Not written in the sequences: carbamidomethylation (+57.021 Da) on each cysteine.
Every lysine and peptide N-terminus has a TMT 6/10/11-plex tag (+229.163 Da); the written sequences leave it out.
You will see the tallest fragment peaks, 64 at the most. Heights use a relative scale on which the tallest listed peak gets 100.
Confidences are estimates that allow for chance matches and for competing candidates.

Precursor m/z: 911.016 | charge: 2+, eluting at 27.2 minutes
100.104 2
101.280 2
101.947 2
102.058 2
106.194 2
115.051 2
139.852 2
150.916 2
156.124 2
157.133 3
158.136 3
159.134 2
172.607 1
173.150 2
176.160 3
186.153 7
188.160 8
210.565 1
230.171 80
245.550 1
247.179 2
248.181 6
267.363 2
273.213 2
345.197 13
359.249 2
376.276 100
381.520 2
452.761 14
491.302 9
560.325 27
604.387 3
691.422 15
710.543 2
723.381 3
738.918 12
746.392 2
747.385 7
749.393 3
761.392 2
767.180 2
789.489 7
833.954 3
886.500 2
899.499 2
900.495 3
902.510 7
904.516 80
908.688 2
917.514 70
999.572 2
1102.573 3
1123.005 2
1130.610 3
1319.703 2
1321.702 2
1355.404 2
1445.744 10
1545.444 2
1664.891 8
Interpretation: DSKDPESLDK
Estimated probability: 99%
Mods: only the fixed ones
Formula: C70[13C]12H136N15[15N]3O27
Share of listed intensity explained: 79%
Backbone bonds with an ion: 7 of 9
Source protein: Microtubule-associated protein (Map4, A0A0G2JFH2)
Residues whose order the peaks leave open: S2-K3, P5-E6
Ion assignments: 376.276 (y1); 904.516 (b4); 230.171 (tag ion); 917.514 (y6); 560.325 (internal SKD); 691.422 (y4); 345.197 (b1); 738.918 (y9++); 1445.744 (b9); 491.302 (y2); 789.489 (b3); 902.510 (p-NH3++); 723.381 (b9++); 1130.610 (b6); 604.387 (y3); 900.495 (y6-NH3); 899.499 (y6-H2O); 886.500 (b4-H2O); 359.249 (y1-NH3)

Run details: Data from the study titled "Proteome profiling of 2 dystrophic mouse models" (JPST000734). The sample comes from Mus musculus. Sample conditions: strain: C57BL/6 background; material: tibialis anterior muscle; health: mixed: healthy and Duchenne muscular dystrophy models; time: 80 weeks of age; multiplexed genotypes: wild type, mdx, mdx52 (3 mice each); fraction: IEF fraction 29. Digestion protease: trypsin. Run on Q Exactive, fragmented with HCD.